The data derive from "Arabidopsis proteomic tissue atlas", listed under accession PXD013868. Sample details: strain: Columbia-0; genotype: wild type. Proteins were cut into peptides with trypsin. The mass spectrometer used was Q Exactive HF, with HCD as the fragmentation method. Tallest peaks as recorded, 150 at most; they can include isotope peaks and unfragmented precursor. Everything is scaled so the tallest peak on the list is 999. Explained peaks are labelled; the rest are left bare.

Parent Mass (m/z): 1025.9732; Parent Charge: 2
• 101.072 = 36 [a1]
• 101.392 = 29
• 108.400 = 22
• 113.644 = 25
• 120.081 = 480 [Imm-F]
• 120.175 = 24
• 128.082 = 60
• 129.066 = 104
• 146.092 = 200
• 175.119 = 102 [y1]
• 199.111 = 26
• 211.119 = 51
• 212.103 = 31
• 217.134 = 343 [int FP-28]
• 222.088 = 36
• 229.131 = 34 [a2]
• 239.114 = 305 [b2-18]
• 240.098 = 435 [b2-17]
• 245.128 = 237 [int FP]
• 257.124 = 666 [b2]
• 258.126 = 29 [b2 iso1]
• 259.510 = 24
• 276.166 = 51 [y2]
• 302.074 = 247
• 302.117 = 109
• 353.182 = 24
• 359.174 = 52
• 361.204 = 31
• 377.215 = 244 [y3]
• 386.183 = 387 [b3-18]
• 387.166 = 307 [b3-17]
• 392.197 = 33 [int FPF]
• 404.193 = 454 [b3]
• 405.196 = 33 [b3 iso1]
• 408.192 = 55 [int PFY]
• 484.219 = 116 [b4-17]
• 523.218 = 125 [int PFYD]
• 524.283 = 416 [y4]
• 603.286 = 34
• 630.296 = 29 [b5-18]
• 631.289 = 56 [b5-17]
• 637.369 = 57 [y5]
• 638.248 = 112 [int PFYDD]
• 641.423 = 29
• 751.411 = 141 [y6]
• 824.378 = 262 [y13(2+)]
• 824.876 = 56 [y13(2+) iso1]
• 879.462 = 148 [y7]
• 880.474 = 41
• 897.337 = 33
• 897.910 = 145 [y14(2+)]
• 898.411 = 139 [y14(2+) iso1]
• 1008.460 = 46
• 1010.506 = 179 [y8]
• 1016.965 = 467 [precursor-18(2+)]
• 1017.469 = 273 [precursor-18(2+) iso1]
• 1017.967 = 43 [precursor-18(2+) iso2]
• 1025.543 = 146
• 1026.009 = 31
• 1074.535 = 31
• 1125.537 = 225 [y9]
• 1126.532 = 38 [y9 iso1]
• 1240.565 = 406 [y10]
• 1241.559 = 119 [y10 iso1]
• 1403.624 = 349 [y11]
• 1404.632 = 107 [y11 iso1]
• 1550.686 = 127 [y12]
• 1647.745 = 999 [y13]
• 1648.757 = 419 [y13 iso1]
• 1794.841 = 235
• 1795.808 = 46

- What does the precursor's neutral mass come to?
  Subtract 1.00728 from the m/z and multiply the result by 2: 2049.932 Da.

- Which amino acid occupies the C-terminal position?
  Arginine (R)

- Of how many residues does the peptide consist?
  16 residues in total.

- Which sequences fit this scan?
  QQFPFYDDMQNIFTTR, probability 99%

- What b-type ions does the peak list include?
  b2 and b3.

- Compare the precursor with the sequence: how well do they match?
  Since the calculated m/z is 1025.9700, the error works out to +3.1 ppm.

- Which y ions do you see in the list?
  y1, y2, y3, y4, y5, y6, y7, y8, y9, y10, y11, y12, y13 and y14.

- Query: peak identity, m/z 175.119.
  For m/z 175.119, the assignment is y1: the last residue (R), charge 1+.